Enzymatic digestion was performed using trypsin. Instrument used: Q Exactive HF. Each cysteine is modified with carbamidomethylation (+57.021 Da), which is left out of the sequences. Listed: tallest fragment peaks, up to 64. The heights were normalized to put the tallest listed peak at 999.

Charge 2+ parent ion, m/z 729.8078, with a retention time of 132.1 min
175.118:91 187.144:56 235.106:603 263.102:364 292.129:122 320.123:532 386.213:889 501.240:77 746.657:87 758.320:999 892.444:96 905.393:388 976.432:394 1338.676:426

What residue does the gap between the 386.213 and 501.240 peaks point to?
Gap of 115.027 observed, consistent with residue mass 115.027 for aspartate (D).

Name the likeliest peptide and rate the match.
DFGYAFPCDGPGR
Probability: 0.99
Also possible: none in contention

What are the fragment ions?
758.320 = y(7), 386.213 = y(4), 235.106 = a(2), 320.123 = b(3), 976.432 = y(9), 905.393 = y(8), 263.102 = b(2), 292.129 = a(3), 175.118 = y(1), 501.240 = y(5)

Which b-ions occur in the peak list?
b2 and b3.

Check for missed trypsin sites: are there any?
Missed sites: 0.

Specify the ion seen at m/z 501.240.
For m/z 501.240, the assignment is y(5): the last 5 residues (DGPGR), charge 1+.